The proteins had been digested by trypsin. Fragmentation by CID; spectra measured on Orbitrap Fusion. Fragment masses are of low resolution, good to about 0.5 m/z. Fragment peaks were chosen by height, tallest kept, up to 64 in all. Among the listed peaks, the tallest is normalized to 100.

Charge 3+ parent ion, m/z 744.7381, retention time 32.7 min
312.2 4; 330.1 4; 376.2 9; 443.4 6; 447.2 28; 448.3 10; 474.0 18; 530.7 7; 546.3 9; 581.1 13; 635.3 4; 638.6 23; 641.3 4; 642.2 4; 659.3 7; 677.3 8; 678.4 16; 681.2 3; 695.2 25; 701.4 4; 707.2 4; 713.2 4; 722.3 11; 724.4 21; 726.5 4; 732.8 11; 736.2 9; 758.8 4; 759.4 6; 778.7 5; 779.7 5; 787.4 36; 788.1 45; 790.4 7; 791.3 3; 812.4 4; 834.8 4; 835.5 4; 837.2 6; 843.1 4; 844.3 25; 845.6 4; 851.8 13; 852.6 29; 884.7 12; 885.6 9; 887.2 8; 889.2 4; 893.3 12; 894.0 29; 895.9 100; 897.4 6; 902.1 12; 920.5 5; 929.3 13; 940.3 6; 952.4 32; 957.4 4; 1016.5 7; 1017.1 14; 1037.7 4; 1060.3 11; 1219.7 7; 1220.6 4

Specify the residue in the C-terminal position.
Lysine (K).

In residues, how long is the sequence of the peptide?
The peptide has 18 residues.

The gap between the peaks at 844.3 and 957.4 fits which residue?
The interval measures 113.1 and matches leucine or isoleucine (L/I), residue mass 113.1.

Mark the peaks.
m/z 895.9: y14^2
m/z 787.4: y12^2
m/z 952.4: y15^2
m/z 447.2: y2
m/z 844.3: b8
m/z 695.2: y10^2
m/z 638.6: y9^2
m/z 474.0: y6^2
m/z 851.8: y13^2
m/z 581.1: y8^2
m/z 884.7: b16-H2O^2 or b16-NH3^2
m/z 893.3: b16^2
m/z 722.3: b13^2
m/z 1060.3: y17^2
m/z 448.3: y2+i
m/z 546.3: y3
m/z 376.2: y1
m/z 790.4: y5
m/z 659.3: b6
m/z 1016.5: y16^2
m/z 312.2: b3-H2O
m/z 330.1: b3
m/z 758.8: y11^2
m/z 957.4: b9
m/z 641.3: b6-H2O
m/z 791.3: y5+i

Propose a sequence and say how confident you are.
ISELSEGQIDTLRDEVAK[TMT6plex]
Probability: 0.99

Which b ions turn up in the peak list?
b3, b6, b8, b9, b13 and b16.

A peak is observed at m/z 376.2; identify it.
m/z 376.2 represents y1, namely the last residue (K), charge 1+.